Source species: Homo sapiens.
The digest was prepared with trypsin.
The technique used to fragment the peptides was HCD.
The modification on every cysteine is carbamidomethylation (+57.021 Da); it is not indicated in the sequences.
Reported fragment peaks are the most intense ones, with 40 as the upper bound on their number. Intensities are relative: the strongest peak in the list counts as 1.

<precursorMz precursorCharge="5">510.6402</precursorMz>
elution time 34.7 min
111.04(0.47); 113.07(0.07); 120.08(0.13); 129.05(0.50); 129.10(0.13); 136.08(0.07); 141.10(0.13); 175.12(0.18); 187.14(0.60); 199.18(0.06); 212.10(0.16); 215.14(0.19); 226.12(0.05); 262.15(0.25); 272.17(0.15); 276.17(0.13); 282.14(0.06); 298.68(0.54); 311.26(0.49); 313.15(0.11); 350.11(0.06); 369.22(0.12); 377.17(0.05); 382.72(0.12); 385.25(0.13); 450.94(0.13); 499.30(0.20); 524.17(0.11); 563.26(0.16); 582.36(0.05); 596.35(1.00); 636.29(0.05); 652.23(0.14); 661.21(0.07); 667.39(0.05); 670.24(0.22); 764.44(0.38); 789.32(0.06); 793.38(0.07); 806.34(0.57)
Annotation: y1 (175.12); internal-PN (212.10); internal-QP (226.12); y2 (272.17); y5 2+ (298.68); internal-SQP (313.15); b3-H2O (350.11); y7 2+ (382.72); y3 (385.25); y4 (499.30); b5-H2O (524.17); y5 (596.35); b6-H2O (652.23); y6 (667.39); b6 (670.24); y7 (764.44)
Leading candidate: N[Deamidated]HDSSQPTTPSQSSAASTPAPNLPR
Estimated probability: 0.85
PTMs: deamidation on N1
Molecular formula: C104H165N33O42
Calculated monoisotopic mass: 2548.1790 Da
Precursor error: -5.6 ppm
Explained intensity: 44%
Bonds covered: 8 of 24
From protein: Multivesicular body subunit 12B (MVB12B, Q9H7P6)
Order not shown by the fragments: N1-Q6, P7-T18